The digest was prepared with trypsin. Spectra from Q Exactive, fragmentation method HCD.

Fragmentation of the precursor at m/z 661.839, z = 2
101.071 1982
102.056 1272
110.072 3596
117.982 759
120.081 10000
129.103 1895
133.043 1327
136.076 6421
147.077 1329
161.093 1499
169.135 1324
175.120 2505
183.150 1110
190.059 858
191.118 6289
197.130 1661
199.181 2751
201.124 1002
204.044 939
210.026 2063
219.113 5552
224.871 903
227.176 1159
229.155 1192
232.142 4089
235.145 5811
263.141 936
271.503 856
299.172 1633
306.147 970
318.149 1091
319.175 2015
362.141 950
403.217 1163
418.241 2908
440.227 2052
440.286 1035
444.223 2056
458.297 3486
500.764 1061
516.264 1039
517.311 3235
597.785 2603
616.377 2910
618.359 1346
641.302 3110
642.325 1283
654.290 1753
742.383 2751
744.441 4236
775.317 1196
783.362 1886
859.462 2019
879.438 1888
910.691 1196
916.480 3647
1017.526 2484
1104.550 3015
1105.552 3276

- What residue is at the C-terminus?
  It is arginine (R).

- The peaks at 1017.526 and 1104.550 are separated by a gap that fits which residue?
  The spacing of 87.024 matches serine (S), whose residue mass is 87.032.

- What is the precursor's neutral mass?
  1321.663 Da, i.e. (m/z − 1.00728) × 2.

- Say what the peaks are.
  120.081 imm(F); 175.120 y1; 191.118 a2; 219.113 b2; 306.147 b3; 319.175 y3; 418.241 y4; 500.764 y11-NH3++; 517.311 y5; 616.377 y6; 744.441 y8; 859.462 y9; 916.480 y10; 1017.526 y11; 1104.550 y12; 1105.552 y12 isotope

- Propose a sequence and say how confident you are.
  FASTGDGAVVVGSR - 0.99